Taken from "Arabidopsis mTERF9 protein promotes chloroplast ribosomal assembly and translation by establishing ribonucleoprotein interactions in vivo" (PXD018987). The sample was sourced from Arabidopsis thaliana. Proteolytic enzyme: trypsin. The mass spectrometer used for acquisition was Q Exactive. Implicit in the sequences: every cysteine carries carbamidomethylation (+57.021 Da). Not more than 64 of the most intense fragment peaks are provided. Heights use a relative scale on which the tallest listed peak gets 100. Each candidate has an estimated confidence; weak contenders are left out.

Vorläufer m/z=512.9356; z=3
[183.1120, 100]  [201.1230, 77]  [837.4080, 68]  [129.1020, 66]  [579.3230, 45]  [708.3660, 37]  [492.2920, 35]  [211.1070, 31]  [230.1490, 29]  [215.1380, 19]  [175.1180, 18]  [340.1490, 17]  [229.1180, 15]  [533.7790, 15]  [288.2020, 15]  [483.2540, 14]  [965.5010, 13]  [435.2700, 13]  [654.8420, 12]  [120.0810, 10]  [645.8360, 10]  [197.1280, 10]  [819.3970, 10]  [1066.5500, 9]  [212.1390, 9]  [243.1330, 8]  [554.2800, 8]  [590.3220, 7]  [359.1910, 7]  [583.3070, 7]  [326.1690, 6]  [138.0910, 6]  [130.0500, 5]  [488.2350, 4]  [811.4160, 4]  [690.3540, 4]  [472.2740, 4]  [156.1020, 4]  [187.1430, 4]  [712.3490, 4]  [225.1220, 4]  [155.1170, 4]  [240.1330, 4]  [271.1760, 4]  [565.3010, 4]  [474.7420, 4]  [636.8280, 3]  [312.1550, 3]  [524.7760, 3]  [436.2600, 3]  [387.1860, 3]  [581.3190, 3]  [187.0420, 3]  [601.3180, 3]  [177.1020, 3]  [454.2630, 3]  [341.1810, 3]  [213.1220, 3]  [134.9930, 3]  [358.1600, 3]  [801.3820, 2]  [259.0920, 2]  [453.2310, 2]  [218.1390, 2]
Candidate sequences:
- EVELTKEESGFLR: 99%
PTMs: none; Molecular formula: C67H109N17O24; Calculated mass: 1535.7831 Da; Intensity explained: 72%; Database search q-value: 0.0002; Neutral mass: 1535.785 Da; Order not fixed by the main ion series: E1-V2
Matched peaks: y1 (175.1180), y2 (288.2020), y3 (435.2700), y3^2 (218.1390), y4 (492.2920), y5 (579.3230), y6 (708.3660), y7 (837.4080), y8 (965.5010), y8^2 (483.2540), y9 (1066.5500), y9^2 (533.7790), y10^2 (590.3220), y11^2 (654.8420), b2 (229.1180), b3 (358.1600), y2-NH3 (271.1760), y6-H2O (690.3540), y7-H2O (819.3970), y8-NH3^2 (474.7420), y9-H2O^2 (524.7760), y10-H2O^2 (581.3190), y11-H2O^2 (645.8360), b2-H2O (211.1070), b3-H2O (340.1490), b4-H2O (453.2310), b5-H2O (554.2800), b7-H2O (811.4160), a2 (201.1230), internal LT-CO (187.1430), internal LT-H2O (197.1280), internal TK-H2O (212.1390), internal LT (215.1380), internal EL-H2O (225.1220), internal TK (230.1490), internal EL (243.1330), internal EE (259.0920), internal TKE-H2O (341.1810), internal TKE (359.1910), internal KEE (387.1860), internal ELTK (472.2740), internal TKEE (488.2350), immonium F (120.0810)